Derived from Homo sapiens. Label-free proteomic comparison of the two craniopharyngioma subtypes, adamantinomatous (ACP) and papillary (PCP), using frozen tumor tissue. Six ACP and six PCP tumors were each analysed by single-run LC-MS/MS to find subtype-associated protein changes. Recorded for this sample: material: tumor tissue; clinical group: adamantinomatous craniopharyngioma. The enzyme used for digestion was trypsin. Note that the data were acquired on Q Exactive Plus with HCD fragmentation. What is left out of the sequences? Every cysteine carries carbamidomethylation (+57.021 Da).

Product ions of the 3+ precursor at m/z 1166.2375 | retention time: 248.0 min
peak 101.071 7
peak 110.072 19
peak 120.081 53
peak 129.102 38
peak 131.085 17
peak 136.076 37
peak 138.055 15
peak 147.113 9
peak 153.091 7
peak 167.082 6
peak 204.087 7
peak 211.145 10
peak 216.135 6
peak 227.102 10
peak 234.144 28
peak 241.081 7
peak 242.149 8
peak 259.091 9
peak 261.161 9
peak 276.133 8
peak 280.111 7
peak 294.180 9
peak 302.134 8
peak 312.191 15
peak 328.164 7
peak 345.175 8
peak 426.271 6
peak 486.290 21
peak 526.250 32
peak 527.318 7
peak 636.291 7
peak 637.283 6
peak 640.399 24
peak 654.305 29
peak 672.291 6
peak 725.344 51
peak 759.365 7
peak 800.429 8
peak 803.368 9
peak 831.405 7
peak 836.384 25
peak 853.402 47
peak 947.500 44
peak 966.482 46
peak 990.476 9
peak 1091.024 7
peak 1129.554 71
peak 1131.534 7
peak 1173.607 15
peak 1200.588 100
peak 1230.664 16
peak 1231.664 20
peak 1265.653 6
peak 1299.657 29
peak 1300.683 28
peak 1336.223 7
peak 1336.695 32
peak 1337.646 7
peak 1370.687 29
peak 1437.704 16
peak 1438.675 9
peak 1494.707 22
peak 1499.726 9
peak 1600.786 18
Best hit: KSPLTICFPEYTGPSAFTEAVAYIQAQYESK
Chance of being right: 0.99
Chemical formula: C160H238N36O50S
Precursor error: -0.0 ppm
Cleavages seen: 22 of 30
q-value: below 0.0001
Protein's organism: Homo sapiens
Neutral mass: 3495.691 Da
Stretches of unproven order: K1-S2, P3-L4, P9-E10, Y11-T12, P14-F17, Y28-E29
Peak assignments: 147.11 is y1, 234.14 is y2, 526.25 is y4, 654.31 is y5, 725.34 is y6, 853.40 is y7, 966.48 is y8, 1129.55 is y9, 1200.59 is y10, 1299.66 is y11, 1370.69 is y12, 1499.73 is y13, 1600.79 is y14, 216.14 is b2, 426.27 is b4, 527.32 is b5, 640.40 is b6, 800.43 is b7, 947.50 is b8, 1173.61 is b10, 1437.70 is b12, 1494.71 is b13, 129.10 is y1-H2O, 345.18 is y3-H2O, 636.29 is y5-H2O, 637.28 is y5-NH3, 836.38 is y7-NH3, 312.19 is b6-NH3 2+, 831.41 is b15-NH3 2+, 990.48 is b18-H2O 2+, 1091.02 is b20-NH3 2+, 211.15 is int PL, 227.10 is int PE, 242.15 is int IQ, 302.13 is int TEA, 328.16 is int QAQ, 101.07 is imm Q, 120.08 is imm F, 136.08 is imm Y